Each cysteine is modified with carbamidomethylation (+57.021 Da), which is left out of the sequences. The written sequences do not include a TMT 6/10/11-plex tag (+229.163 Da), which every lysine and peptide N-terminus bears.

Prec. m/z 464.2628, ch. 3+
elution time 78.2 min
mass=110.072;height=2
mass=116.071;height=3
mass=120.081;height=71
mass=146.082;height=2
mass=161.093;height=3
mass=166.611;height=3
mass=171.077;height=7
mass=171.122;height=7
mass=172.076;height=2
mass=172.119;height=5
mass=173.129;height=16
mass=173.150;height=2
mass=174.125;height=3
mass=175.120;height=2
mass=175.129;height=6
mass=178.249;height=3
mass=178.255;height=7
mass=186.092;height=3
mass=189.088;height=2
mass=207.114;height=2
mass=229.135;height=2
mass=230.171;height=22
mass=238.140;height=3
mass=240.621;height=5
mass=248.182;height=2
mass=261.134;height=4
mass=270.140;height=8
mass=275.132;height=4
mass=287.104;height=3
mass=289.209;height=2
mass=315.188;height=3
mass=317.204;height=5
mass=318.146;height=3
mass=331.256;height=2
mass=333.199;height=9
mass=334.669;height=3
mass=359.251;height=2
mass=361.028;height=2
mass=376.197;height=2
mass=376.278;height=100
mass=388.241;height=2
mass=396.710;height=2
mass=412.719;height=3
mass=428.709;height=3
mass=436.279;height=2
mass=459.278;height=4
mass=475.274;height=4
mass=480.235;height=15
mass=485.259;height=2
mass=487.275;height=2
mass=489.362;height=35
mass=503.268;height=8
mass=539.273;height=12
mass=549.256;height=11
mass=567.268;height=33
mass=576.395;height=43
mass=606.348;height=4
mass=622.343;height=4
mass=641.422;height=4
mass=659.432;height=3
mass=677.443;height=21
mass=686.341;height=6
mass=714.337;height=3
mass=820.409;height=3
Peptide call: SM[+31.9898]SFTSIK (confidence 90%)
Theoretical neutral mass: 1389.7579 Da | Explained intensity: 70% | Observed mass: 1389.767 Da | Order not shown by the fragments: none
Fragment annotation: 376.278 is y1 +K, 489.362 is y2 +I, 576.395 is y3 +S, 677.443 is y4 +T, 317.204 is b1 +S, 480.235 is b2 +M[+31.9898], 567.268 is b3 +S, 714.337 is b4 +F, 359.251 is y1-NH3, 659.432 is y4-H2O, 549.256 is b3-H2O, 289.209 is a1, 539.273 is a3, 686.341 is a4, 161.093 is int TS-CO, 171.077 is int TS-H2O, 189.088 is int TS, 120.081 is imm F, 230.171 is tag ion

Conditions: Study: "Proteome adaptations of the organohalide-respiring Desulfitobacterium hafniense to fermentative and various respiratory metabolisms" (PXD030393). The specimen is from Desulfitobacterium hafniense DCB-2. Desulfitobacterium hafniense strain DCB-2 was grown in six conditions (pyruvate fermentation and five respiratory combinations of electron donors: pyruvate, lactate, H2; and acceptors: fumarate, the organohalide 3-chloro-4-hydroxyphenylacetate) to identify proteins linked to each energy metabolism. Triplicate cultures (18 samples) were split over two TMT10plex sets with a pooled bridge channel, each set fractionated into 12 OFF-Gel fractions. Recorded for this sample: strain: DCB-2; material: cells; extract: OFF-Gel peptide fraction; fraction: 08. The protease here was trypsin. Precursors were fragmented using HCD; instrument: Orbitrap Fusion Lumos.